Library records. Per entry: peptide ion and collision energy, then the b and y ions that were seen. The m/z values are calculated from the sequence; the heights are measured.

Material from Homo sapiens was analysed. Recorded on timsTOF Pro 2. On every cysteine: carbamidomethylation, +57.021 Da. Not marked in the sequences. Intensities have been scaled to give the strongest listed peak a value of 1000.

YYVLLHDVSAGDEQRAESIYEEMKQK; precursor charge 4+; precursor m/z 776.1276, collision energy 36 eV
327.134; 554 = b2
403.266; 605 = y3
426.202; 586 = b3
478.231; 535 = y7^2
534.307; 388 = y4
539.286; 223 = b4
904.456; 369 = b7
1003.525; 783 = b8
1017.482; 503 = b18^2
1049.989; 1000 = y18^2
1074.024; 707 = b19^2
1099.523; 484 = y19^2
1155.556; 510 = b20^2
1155.571; 542 = y9
1157.037; 350 = y20^2
1225.566; 64 = y21^2

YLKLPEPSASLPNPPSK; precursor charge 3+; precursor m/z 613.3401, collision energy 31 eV
320.177; 544 = y6^2
331.198; 448 = y3
405.250; 356 = b3
421.245; 904 = b7^2
428.250; 524 = y4
464.761; 416 = b8^2
500.279; 1000 = b9^2
518.334; 556 = b4
542.293; 252 = y5
543.795; 472 = b10^2
547.796; 540 = y11^2
615.386; 372 = b5
639.346; 952 = y6
660.843; 188 = y13^2
717.385; 444 = y14^2
744.429; 484 = b6
752.430; 292 = y7
781.433; 212 = y15^2
837.975; 428 = y16^2
839.462; 308 = y8
841.482; 244 = b7
910.499; 372 = y9
928.514; 192 = b8
997.531; 384 = y10
999.551; 240 = b9
1086.583; 316 = b10
1094.584; 36 = y11
1199.667; 236 = b11

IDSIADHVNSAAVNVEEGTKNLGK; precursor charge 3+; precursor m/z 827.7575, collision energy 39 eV
317.218; 1000 = y3
537.793; 994 = y10^2
647.325; 570 = b13^2
715.386; 120 = y14^2
717.425; 304 = y7
753.881; 728 = b15^2
975.511; 304 = y9
1074.579; 374 = y10
1123.538; 601 = b11
1127.077; 449 = y22^2
1139.569; 399 = b22^2
1188.622; 323 = y11
1287.690; 367 = y12
1293.643; 335 = b13
1506.755; 57 = b15

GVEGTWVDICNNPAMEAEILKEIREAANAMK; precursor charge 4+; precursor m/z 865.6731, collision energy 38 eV
286.140; 514 = b3
444.209; 528 = b5
502.271; 993 = y9^2
534.270; 627 = y5
630.288; 739 = b6
729.357; 704 = b7
743.924; 563 = y13^2
843.964; 514 = y15^2
844.384; 535 = b8
908.485; 930 = y16^2
957.468; 578 = b9
974.006; 916 = y17^2
1009.524; 556 = y18^2
1058.050; 451 = y19^2
1115.072; 570 = y20^2
1172.093; 599 = y21^2
1231.541; 352 = b11
1252.109; 472 = y22^2
1308.651; 479 = y23^2
1366.164; 930 = y24^2
1415.698; 1000 = y25^2

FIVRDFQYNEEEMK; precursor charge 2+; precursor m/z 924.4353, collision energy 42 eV
278.153; 632 = y2
407.196; 1000 = y3
631.356; 872 = b5
779.324; 488 = y6
906.483; 336 = b7
1069.547; 560 = b8
1217.514; 208 = y9
1312.632; 592 = b10
1441.675; 520 = b11
1570.717; 544 = b12

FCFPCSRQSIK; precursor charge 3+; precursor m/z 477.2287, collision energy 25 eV
260.197; 195 = y2
308.106; 184 = b2
347.229; 207 = y3
439.729; 260 = y7^2
455.175; 227 = b3
488.256; 1000 = y8^2
561.790; 642 = y9^2
585.745; 278 = b9^2
631.389; 43 = y5
641.805; 488 = y10^2
642.287; 150 = b10^2
718.421; 108 = y6
878.451; 61 = y7
975.504; 310 = y8
1122.572; 159 = y9

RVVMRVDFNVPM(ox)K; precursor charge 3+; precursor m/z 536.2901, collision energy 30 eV
294.148; 264 = y2
355.245; 188 = b3
391.201; 291 = y3
428.745; 322 = b7^2
486.286; 199 = b4
490.269; 264 = y4
502.279; 315 = b8^2
559.300; 928 = b9^2
561.292; 120 = y9^2
604.312; 58 = y5
608.835; 1000 = b10^2
657.361; 486 = b11^2
725.881; 48 = y12^2
730.879; 166 = b12^2
751.381; 144 = y6
856.482; 185 = b7
866.408; 171 = y7
1117.594; 84 = b9